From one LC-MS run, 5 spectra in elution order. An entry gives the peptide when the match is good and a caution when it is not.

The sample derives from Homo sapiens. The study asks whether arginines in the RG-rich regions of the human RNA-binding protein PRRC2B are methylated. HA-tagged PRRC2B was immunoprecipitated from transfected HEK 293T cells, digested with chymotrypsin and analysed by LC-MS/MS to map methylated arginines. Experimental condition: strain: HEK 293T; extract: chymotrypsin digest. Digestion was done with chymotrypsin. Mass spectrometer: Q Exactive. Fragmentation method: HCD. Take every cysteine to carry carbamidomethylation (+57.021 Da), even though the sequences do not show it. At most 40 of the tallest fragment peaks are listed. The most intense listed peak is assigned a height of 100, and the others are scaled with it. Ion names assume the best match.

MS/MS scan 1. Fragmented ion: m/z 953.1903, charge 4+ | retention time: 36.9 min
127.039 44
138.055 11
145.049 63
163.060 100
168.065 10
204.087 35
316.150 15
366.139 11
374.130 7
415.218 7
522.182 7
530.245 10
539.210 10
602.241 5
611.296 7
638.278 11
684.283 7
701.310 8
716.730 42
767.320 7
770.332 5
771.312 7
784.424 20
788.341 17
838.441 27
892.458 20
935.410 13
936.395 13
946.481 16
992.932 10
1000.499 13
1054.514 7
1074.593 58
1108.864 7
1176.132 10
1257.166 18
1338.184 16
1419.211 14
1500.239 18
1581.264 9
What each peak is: none
Ranking: unknown

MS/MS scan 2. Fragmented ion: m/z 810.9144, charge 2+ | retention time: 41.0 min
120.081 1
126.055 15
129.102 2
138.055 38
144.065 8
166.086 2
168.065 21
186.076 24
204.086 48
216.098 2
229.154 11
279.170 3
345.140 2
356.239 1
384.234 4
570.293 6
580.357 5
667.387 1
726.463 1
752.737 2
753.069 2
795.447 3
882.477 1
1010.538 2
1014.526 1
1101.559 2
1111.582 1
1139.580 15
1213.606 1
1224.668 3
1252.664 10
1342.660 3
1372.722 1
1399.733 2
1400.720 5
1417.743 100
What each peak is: 120.081 (imm. F); 138.055 (HexNAc fragment); 144.065 (HexNAc fragment); 166.086 (y1); 168.065 (HexNAc-2H2O); 186.076 (HexNAc-H2O); 204.086 (HexNAc); 216.098 (internal SQ); 279.170 (y2); 345.140 (internal SQE); 356.239 (a4); 384.234 (b4); 570.293 (b11²⁺); 580.357 (b6); 667.387 (b7); 795.447 (b8); 882.477 (b9); 1010.538 (b10); 1111.582 (a11); 1139.580 (b11); 1224.668 (a12); 1252.664 (b12); 1417.743 (Y0)
Ranking:
* RGGLPVSQSQEIF + O-linked sugar of composition HexNAc1 (+203.079 Da) (site open) [90%]

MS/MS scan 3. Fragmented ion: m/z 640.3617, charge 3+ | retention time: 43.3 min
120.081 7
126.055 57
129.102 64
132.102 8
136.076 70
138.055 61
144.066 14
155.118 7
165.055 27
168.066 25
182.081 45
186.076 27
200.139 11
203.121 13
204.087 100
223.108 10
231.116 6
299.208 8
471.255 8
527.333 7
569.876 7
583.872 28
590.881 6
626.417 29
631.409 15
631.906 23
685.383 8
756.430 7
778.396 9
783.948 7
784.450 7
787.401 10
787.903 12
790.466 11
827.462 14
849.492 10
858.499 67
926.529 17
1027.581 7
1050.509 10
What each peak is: 132.102 (y1); 138.055 (HexNAc fragment); 144.066 (HexNAc fragment); 168.066 (HexNAc-2H2O); 186.076 (HexNAc-H2O); 204.087 (HexNAc); 299.208 (b3); 471.255 (b5); 685.383 (b7); 756.430 (b8); 783.948 (b17-H2O²⁺); 784.450 (b17-NH3²⁺); 790.466 (y8); 827.462 (b9); 858.499 (Y0²⁺); 926.529 (b10); 1027.581 (b11)
Ranking:
* KIGGDLTAAVTKTVGTAL + O-linked sugar of composition HexNAc1 (+203.079 Da) (site open) [90%]

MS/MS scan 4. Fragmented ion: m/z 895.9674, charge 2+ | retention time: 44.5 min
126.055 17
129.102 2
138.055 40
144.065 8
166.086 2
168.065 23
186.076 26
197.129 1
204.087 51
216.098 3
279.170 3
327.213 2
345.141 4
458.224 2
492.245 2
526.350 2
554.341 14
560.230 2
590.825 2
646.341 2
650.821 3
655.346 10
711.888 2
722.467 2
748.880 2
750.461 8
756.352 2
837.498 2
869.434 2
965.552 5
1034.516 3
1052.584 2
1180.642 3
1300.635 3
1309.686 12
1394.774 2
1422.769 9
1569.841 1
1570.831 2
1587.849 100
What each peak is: 138.055 (HexNAc fragment); 144.065 (HexNAc fragment); 166.086 (y1); 168.065 (HexNAc-2H2O); 186.076 (HexNAc-H2O); 197.129 (internal PV); 204.087 (HexNAc); 216.098 (internal SQ); 279.170 (y2); 327.213 (b3); 345.141 (internal SQE); 458.224 (internal SQEI); 526.350 (a6); 554.341 (b6); 590.825 (b12²⁺); 646.341 (b13-H2O²⁺); 655.346 (b13²⁺); 711.888 (b14²⁺); 722.467 (a8); 750.461 (b8); 837.498 (b9); 965.552 (b10); 1034.516 (y9); 1052.584 (b11); 1180.642 (b12); 1309.686 (b13); 1394.774 (a14); 1422.769 (b14); 1587.849 (Y0)
Ranking:
* GLRGGLPVSQSQEIF with O-linked sugar of composition HexNAc1 (+203.079 Da) (unlocalised) [90%]

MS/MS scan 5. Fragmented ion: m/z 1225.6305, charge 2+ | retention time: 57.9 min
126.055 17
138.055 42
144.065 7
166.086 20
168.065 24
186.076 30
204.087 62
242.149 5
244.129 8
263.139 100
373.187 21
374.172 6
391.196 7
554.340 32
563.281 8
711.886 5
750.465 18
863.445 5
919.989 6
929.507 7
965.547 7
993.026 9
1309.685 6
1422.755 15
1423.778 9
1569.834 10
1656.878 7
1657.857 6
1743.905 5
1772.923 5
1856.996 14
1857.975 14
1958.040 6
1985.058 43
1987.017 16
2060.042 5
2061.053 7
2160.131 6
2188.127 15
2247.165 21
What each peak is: 138.055 (HexNAc fragment); 144.065 (HexNAc fragment); 166.086 (y1); 168.065 (HexNAc-2H2O); 186.076 (HexNAc-H2O); 204.087 (HexNAc); 242.149 (internal LQ); 263.139 (y2); 373.187 (y3-H2O); 374.172 (y3-NH3); 391.196 (y3); 554.340 (b6); 711.886 (b14²⁺); 750.465 (b8); 863.445 (b17-H2O²⁺); 919.989 (b18-H2O²⁺); 965.547 (b10); 993.026 (b19²⁺); 1309.685 (b13); 1422.755 (b14); 1569.834 (b15); 1656.878 (b16); 1743.905 (b17); 1856.996 (b18); 1985.058 (b19); 2060.042 (y19-NH3); 2061.053 (y19-NH3 13C); 2247.165 (Y0)
Ranking:
* GLRGGLPVSQSQEIFSSLQPF, carrying O-linked sugar of composition HexNAc1 (+203.079 Da) at an undetermined site [90%]